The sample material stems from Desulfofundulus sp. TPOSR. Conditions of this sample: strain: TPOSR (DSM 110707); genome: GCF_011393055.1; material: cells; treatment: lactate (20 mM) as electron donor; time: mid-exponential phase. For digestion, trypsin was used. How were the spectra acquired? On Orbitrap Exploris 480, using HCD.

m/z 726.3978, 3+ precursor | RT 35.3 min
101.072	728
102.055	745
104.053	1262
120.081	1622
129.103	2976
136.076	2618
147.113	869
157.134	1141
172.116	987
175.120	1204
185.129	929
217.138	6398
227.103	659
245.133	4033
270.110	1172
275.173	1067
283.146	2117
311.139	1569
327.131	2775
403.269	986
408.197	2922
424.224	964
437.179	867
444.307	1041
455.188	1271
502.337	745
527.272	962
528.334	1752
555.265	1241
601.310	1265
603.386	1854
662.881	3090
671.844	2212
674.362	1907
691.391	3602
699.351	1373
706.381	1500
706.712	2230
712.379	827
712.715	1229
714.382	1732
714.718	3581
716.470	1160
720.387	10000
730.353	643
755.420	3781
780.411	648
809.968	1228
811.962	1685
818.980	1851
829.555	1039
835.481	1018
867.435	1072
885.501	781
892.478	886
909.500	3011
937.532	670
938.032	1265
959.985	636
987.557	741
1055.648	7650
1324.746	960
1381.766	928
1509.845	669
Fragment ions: 147.11: y1 +K | 275.17: y3 +GA | 403.27: y4 +K | 502.34: y5 +V | 603.39: y6 +T | 716.47: y7 +I | 829.56: y8 +L | 1055.65: y10 +PE | 528.33: y10(2+) | 1324.75: y13 +PGD | 662.88: y13(2+) | 1381.77: y14 +G | 691.39: y14(2+) | 1509.85: y16 +GA | 755.42: y16(2+) | 811.96: y17(2+) +I | 885.50: y18(2+) +F | 408.20: b3 +M[Oxidation]IF | 555.27: b4 +F | 129.10: y1-18 | 527.27: a4 | 720.39: parent-18(3+) | 227.10: internal PE | 270.11: internal PGD | 327.13: internal GPGD | 102.06: imm. E | 104.05: imm. M | 120.08: imm. F
Putative peptide: M[Oxidation]IFFIGAGPGDPELITVKGAK
Certainty: confident
Other contenders: n/a
Modifications: oxidation on M1; Elemental formula: C101H161N23O28S; Calculated mass: 2176.1602 Da; Matched intensity: 51%; Bond coverage: 13 of 20; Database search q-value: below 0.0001; Protein: Cobalt-precorrin 4 C11-methyltransferase (SAMN02745219_00952, A0A1M6DL96); Location: 1-21; Precursor neutral mass: 2176.172 Da; Stretches of unproven order: M1-F3, G6-A7, P9-D11, P12-E13, G19-A20